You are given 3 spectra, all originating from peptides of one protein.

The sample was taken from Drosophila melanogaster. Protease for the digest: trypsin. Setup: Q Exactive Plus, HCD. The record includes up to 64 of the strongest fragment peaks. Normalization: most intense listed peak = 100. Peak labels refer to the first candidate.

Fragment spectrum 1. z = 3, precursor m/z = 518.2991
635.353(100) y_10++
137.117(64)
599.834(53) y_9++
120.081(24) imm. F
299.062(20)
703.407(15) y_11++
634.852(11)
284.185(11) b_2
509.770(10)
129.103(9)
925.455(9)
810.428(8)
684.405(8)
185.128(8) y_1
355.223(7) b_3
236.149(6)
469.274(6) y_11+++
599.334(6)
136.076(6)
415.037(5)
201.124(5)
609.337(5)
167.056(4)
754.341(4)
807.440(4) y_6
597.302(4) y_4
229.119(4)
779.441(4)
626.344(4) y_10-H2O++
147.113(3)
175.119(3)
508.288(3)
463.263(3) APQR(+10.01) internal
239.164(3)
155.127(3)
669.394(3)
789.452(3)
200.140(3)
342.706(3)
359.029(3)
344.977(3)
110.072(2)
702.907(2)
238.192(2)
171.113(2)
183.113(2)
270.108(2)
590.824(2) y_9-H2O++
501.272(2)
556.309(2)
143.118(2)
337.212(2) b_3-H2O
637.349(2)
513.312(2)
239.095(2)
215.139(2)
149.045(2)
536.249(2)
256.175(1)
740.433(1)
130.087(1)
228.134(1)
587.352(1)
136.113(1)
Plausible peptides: {"FK(+8.01)APQR(+10.01)PIPWER(+10.01)": "almost certain, 99%"}

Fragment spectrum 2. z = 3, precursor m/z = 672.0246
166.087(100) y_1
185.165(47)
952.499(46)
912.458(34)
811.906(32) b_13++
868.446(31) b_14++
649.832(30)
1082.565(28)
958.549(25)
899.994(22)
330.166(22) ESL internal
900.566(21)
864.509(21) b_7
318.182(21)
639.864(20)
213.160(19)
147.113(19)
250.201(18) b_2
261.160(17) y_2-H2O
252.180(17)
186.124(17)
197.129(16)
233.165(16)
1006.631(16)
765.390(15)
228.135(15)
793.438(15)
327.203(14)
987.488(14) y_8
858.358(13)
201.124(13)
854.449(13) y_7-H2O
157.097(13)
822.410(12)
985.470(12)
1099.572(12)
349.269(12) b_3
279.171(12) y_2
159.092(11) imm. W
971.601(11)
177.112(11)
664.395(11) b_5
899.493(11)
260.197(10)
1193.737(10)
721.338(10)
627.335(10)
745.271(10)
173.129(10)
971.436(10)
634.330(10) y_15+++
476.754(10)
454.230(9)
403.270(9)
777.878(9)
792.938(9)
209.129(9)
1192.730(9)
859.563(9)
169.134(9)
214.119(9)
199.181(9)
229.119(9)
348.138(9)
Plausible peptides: {"LK(+8.01)VWESLYDDNK(+8.01)DLLF": "almost certain, 99%"}

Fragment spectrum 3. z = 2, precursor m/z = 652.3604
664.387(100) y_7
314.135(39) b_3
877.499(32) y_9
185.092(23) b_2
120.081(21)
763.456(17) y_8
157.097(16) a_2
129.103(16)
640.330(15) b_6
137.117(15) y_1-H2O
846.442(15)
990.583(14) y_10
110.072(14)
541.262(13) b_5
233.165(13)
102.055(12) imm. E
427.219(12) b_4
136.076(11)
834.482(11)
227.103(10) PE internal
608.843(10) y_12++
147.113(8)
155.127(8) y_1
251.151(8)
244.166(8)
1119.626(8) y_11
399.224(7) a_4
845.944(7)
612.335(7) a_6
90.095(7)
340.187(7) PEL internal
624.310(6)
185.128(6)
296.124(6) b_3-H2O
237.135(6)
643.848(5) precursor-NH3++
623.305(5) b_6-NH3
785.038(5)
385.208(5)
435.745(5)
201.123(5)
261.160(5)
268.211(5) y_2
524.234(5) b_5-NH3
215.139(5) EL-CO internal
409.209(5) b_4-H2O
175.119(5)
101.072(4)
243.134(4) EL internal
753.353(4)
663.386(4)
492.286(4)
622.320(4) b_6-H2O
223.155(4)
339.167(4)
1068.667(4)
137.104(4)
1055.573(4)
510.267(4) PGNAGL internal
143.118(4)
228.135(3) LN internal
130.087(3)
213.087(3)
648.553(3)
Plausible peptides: {"SPELNVPGNAGLK(+8.01)": "almost certain, 99%"}

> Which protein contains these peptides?
Carboxylic ester hydrolase (alpha-Est7, Q9VIB5).

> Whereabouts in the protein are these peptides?
FKAPQRPIPWER (73-84), SPELNVPGNAGLK (177-189), LKVWESLYDDNKDLLF (557-572).

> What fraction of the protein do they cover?
The coverage comes to 41 of 572 residues, or 7%.